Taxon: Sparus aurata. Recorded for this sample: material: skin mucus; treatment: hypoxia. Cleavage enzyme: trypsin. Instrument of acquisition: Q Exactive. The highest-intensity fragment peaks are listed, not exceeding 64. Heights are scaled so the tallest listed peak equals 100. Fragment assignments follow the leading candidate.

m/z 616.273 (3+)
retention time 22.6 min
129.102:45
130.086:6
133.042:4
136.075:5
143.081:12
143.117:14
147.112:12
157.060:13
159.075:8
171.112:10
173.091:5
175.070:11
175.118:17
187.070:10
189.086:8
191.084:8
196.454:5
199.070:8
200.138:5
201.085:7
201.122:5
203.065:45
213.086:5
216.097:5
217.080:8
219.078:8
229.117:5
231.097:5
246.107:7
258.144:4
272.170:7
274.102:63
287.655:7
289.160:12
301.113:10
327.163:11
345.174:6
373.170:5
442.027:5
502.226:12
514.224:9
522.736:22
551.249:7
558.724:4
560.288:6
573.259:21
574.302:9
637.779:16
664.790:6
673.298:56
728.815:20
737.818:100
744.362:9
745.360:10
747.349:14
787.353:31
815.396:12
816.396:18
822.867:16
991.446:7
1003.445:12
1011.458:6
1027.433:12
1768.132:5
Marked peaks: 175.118: y1, 289.160: y2, 574.302: y4, 287.655: y4^2+, 522.736: y8^2+, 573.259: y9^2+, 637.779: y10^2+, 673.298: y11^2+, 737.818: y12^2+, 787.353: y13^2+, 822.867: y14^2+, 203.065: b2, 274.102: b3, 373.170: b4, 1027.433: y8-17, 514.224: y8-17^2+, 664.790: y11-17^2+, 728.815: y12-18^2+, 175.070: a2, 246.107: a3, 345.174: a4, 143.117: int AV-28, 159.075: int DA-28, 171.112: int AV, 173.091: int EA-28, 187.070: int DA, 201.085: int EA, 201.122: int VE-28, 213.086: int ET-18, 229.117: int VE, 231.097: int ET
Candidate: SDAVEAETPEEDRENR
Chance of being right: 99%
Calculated mass: 1845.7977 Da
Share of listed intensity explained: 64%
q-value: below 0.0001
Protein's organism: Sparus aurata
Measured neutral mass: 1845.797 Da
Order not fixed by the main ion series: S1-D2, P9-D12, R13-E14